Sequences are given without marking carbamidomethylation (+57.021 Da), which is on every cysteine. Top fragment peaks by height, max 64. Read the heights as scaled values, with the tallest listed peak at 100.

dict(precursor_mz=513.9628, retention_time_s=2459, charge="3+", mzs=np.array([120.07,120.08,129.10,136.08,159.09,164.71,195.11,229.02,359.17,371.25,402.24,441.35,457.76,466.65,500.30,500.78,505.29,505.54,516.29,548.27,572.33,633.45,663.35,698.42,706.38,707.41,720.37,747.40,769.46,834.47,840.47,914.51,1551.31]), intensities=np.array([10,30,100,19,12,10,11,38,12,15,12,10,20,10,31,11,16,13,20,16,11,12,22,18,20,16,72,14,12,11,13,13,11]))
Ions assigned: b2^2+ at 129.10 | y7 at 720.37 | Imm-F at 120.08 | y6 at 663.35 | y14^2+ at 706.38 | y5 at 516.29 | b7 at 707.41 | y4 at 402.24
Ranked matches:
* KKPPGAQLGFNIRGG: 90%
Modifications: none
Theoretical neutral mass: 1538.8681 Da
Precursor error: -1.0 ppm
Explained intensity: 44%
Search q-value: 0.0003
Protein match: PDZ domain-containing protein 11 (PDZD11, Q5EBL8)
Residues: 51-65
Taxon: Homo sapiens
Observed mass: 1538.867 Da
Order not fixed by the main ion series: P3-Q7, I12-G15

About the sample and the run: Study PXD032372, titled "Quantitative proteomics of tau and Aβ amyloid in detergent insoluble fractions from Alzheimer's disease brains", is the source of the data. Organism of origin: Homo sapiens. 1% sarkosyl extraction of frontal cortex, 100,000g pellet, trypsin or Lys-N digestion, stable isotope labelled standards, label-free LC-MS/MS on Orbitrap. The sample: material: frontal cortex; clinical group: Alzheimer's disease. Proteins were subjected to digestion with Lys-N. Fragmentation by HCD; spectra measured on Orbitrap Eclipse.